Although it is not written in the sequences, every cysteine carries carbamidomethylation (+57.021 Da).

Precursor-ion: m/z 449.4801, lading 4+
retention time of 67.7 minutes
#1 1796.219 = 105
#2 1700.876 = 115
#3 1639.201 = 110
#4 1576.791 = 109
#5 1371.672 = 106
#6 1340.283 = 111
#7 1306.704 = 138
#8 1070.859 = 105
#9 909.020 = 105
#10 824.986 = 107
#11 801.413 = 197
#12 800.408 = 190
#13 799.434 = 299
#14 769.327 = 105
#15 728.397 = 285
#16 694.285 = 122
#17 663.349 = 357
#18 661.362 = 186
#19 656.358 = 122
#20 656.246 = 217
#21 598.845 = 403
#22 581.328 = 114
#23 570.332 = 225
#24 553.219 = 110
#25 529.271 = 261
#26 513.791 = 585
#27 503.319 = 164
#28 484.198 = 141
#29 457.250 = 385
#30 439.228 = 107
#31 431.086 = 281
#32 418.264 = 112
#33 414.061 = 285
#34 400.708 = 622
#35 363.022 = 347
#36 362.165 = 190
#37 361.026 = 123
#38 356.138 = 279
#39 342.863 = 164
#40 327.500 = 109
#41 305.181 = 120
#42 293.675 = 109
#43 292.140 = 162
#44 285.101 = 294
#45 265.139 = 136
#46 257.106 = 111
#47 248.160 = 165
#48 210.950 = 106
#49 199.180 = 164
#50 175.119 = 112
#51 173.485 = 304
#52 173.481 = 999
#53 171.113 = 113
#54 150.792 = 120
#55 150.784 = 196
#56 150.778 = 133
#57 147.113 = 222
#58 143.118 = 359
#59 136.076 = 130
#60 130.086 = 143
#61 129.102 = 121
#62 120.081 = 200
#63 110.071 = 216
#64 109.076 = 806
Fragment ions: Imm-H = 110.071; y1-H2O = 129.102; y1-NH3 = 130.086; y1 = 147.113; y2 = 248.160; a2 = 257.106; b2 = 285.101; b3-CH4SO = 292.140; y9+++ = 342.863; b3 = 356.138; y7++ = 400.708; y8++ = 457.250; b4 = 484.198; y5 = 503.319; y9++ = 513.791; y10++ = 570.332; y11++ = 598.845; b6 = 656.246; y12++ = 656.358; y6 = 663.349; b7 = 769.327; y7 = 800.408; y7 isotope = 801.413
Assignment: M[Oxidation]HAQN[Deamidated]GILLHCLAATK
Confidence: 0.98
Alternative assignments: none close
PTMs: oxidation on M1 and deamidation on N5; Calculated mass: 1793.8917 Da; Matched intensity: 41%; Backbone bonds with an ion: 12 of 15; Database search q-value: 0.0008; Organism: Chlamydomonas reinhardtii

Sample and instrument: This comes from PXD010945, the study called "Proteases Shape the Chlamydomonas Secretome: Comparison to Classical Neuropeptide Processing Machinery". The sample derives from Chlamydomonas reinhardtii. Sample conditions: material: soluble secretome of mating gametes; extract: SDS-PAGE gel slice, tryptic digest. The proteins had been digested by trypsin. Note that the data were acquired on Orbitrap Fusion with HCD fragmentation.